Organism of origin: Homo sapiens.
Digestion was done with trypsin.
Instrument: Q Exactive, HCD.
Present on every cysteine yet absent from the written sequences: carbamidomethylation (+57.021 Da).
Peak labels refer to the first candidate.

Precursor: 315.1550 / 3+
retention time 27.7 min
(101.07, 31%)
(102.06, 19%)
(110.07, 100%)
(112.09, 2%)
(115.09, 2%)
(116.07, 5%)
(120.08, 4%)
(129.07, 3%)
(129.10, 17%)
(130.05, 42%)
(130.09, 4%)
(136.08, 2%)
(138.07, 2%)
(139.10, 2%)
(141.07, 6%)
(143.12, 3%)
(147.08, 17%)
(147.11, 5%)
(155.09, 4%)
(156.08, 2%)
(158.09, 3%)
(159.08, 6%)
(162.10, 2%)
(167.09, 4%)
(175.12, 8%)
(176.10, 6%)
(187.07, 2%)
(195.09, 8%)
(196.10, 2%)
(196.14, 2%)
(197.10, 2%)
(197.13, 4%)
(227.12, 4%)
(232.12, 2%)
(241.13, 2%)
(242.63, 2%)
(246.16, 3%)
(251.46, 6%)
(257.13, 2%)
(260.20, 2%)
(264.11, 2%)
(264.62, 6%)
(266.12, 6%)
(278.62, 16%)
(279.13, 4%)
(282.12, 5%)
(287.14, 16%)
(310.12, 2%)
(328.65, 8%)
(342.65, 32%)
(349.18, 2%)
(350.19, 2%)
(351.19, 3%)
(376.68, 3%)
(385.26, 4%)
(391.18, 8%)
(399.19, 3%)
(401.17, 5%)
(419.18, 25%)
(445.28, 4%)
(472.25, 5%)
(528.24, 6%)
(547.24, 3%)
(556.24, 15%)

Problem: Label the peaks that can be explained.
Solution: 147.08 y1; 195.09 b2; 282.12 b3; 419.18 b4; 556.24 b5; 278.62 b5++; 342.65 b6++; 399.19 b7++; 129.07 y1-H2O; 130.05 y1-NH3; 264.11 b3-H2O; 401.17 b4-H2O; 167.09 a2; 391.18 a4; 528.24 a5; 266.12 int(HQ); 101.07 Q immonium; 110.07 H immonium

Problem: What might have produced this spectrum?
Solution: HGSHHQLQ (almost certain)

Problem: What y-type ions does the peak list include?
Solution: y1.

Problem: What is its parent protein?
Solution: Filaggrin (FLG, P20930), residues 2005 to 2012.